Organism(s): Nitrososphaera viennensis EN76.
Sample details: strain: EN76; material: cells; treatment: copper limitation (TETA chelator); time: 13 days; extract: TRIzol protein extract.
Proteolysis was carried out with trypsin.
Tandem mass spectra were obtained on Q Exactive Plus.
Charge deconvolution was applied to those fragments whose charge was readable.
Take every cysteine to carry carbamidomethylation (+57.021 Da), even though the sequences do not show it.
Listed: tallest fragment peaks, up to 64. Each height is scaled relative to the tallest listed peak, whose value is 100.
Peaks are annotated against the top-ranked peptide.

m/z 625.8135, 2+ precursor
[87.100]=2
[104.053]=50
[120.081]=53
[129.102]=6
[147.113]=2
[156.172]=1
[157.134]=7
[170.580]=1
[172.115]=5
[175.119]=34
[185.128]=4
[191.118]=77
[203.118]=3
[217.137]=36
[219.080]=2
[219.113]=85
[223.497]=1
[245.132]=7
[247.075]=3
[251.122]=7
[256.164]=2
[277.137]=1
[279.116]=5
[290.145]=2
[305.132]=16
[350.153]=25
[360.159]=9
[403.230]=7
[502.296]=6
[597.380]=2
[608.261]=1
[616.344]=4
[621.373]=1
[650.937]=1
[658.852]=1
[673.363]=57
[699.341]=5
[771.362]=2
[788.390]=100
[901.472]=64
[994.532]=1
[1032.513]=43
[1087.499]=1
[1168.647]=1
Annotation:
175.119  y1 +R
290.145  y2 +D
403.230  y3 +L
502.296  y4 +V
616.344  y5 +N
673.363  y6 +G
788.390  y7 +D
901.472  y8 +I
1032.513  y9 +M
219.113  b2 +AF
350.153  b3 +M
771.362  y7-NH3
191.118  a2
217.137  internal MI-CO
245.132  internal MI
251.122  internal FM-CO
279.116  internal FM
360.159  internal MID
104.053  M immonium
120.081  F immonium
Assignment: AFMIDGNVLDR
Reliability: 99%
Could also be: n/a
Modified residues: none; Formula: C54H87N15O17S; Calculated mass: 1249.6125 Da; Precursor mass error: -0.0 ppm; Taxon: Nitrososphaera viennensis; Neutral mass: 1249.612 Da; Order not shown by the fragments: A1-F2